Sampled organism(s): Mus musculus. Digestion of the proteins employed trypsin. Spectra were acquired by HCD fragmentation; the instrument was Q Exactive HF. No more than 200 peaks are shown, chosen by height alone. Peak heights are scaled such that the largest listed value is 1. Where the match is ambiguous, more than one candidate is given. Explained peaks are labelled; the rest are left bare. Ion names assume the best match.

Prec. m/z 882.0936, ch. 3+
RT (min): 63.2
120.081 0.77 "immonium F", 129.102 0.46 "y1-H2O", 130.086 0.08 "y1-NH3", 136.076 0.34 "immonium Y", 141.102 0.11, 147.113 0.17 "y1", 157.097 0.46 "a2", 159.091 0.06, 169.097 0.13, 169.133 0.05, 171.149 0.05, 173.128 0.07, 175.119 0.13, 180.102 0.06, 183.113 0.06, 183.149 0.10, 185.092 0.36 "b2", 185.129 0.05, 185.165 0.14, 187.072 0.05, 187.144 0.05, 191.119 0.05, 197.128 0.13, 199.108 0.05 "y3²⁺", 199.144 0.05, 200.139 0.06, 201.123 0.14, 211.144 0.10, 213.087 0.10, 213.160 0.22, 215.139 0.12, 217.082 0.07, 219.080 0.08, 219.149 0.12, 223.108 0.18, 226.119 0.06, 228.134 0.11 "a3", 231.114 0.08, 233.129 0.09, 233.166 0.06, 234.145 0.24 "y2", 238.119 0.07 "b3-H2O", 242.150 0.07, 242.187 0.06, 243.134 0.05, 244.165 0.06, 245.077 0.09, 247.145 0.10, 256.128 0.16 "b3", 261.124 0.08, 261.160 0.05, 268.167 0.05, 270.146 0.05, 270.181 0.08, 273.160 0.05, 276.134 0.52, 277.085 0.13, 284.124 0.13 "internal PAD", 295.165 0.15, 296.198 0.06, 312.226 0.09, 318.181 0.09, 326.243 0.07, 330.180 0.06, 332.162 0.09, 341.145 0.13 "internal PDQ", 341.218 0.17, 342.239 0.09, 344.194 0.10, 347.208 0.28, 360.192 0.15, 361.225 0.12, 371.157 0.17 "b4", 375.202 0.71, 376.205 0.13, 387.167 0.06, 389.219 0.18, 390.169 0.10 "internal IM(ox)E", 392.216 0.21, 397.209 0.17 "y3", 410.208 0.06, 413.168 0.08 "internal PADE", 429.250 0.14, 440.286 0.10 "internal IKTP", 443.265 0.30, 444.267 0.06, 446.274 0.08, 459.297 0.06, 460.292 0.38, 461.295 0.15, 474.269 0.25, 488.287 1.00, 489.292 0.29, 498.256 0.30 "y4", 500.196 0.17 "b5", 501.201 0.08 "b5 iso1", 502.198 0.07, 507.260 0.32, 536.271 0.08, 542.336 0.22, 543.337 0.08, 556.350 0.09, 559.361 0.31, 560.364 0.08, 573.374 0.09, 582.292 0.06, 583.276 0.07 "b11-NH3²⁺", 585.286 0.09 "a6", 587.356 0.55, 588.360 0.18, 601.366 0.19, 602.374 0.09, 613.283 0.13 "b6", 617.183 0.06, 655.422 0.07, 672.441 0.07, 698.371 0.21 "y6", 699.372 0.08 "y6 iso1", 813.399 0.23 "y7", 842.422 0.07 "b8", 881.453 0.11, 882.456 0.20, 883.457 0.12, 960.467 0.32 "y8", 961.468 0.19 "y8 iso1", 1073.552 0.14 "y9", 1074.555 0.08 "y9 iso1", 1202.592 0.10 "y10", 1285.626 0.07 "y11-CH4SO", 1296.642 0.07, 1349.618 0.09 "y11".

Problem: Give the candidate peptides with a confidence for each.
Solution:
  SPADEIKTPDQIM(ox)ELFDSITYSK | confident

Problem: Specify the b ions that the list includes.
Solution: b2, b3, b4, b5, b6 and b8.